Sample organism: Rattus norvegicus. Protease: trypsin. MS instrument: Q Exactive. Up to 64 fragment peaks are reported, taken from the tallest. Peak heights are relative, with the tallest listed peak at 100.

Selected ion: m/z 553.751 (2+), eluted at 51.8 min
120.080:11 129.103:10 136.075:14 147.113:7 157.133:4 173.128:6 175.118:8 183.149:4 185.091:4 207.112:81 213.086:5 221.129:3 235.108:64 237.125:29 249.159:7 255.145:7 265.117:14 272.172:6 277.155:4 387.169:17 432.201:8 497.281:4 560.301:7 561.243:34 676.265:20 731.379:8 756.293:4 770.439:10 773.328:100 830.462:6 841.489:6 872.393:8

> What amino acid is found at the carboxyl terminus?
Arginine, R.

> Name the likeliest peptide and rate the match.
SFVPDEC(+57.02)PR
P(correct): 99%

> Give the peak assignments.
y6 773.328
a2 207.112
b2 235.108
y4 561.243
y5 676.265
y6^2 387.169
immonium F 120.080
y1 175.118
y3 432.201
y7 872.393
y2-NH3 255.145
y2 272.172
PD internal 213.086
y6-NH3 756.293
PD-CO internal 185.091

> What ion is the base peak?
m/z 773.328 is y6: the last 6 residues (PDECPR), charge 1+.

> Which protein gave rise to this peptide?
Peptidyl-prolyl cis-trans isomerase FKBP9 (Fkbp9, Q66H94), residues 41 to 49.